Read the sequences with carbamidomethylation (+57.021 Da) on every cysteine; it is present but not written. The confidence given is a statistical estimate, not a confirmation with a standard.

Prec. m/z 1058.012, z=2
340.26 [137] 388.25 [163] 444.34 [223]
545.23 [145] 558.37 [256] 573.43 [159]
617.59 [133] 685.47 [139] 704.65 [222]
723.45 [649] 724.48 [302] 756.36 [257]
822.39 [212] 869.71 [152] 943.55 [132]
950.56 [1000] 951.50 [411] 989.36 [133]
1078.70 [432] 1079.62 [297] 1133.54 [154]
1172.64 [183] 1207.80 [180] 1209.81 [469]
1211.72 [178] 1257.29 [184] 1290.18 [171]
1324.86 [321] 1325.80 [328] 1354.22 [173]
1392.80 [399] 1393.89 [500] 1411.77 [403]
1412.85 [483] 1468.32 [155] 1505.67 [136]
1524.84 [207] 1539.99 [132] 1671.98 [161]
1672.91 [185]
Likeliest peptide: SVQEFLSDMKQVFSNAER - firm
Chemical formula: C91H143N25O31S; Intensity explained: 64%; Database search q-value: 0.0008; Protein: Tyrosine-protein kinase BAZ1B (BAZ1B, A0A8V1AMK9); Protein's organism: Gallus gallus; Measured neutral mass: 2114.009 Da; Residues the ladder does not order: S1-E4, S14-R18
Peak labels:
723.45 → y6
822.39 → y7
950.56 → y8
1078.70 → y9
1209.81 → y10
1324.86 → y11
1411.77 → y12
1524.84 → y13
1671.98 → y14
444.34 → b4
704.65 → b6
1392.80 → b12
1539.99 → b13
558.37 → y5-H2O
573.43 → b5-H2O
724.48 → y6 iso1
951.50 → y8 iso1
1079.62 → y9 iso1
1325.80 → y11 iso1
1672.91 → y14 iso1

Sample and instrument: Origin (species): Gallus gallus. The protease here was trypsin. Measurements were performed with LTQ Orbitrap Velos as the instrument. MS2 resolution: low (0.5 m/z tolerance).